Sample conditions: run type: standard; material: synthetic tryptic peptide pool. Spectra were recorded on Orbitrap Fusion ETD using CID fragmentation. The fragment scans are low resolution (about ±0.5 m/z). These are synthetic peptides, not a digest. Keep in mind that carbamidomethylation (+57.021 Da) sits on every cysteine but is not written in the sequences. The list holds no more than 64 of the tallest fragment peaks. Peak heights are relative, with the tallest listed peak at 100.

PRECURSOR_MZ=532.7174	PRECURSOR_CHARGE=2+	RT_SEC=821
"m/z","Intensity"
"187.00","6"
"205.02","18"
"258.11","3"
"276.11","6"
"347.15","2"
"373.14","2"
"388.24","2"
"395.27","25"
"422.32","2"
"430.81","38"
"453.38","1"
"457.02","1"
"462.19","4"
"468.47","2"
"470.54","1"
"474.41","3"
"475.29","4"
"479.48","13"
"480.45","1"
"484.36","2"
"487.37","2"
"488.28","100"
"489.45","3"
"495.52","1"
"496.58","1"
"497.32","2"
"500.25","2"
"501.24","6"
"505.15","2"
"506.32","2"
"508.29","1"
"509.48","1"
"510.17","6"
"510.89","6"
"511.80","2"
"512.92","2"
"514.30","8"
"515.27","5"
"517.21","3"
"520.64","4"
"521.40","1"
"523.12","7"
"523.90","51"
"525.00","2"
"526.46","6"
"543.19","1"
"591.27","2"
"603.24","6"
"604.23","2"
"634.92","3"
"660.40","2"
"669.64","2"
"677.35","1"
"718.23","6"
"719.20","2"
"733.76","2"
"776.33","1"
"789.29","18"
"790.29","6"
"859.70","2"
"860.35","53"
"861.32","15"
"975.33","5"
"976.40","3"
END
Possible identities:
#1 HSYSQDAADA (confident)
Modifications: none | Chemical formula: C43H61N13O19 | Bonds covered: 6 of 9 | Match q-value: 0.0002 | Peptide ends: one end was not made by the enzyme
Fragment matches:
205.02,y(2)
276.11,y(3)
462.19,y(5)
475.29,b(4)
603.24,b(5)
718.23,b(6)
789.29,b(7)
395.27,b(7)(2+)
860.35,b(8)
430.81,b(8)(2+)
975.33,b(9)
488.28,b(9)(2+)
187.00,y(2)-18
258.11,y(3)-18
523.90,precursor-18(2+)
604.23,b(5) iso1
719.20,b(6) iso1
790.29,b(7) iso1
861.32,b(8) iso1
976.40,b(9) iso1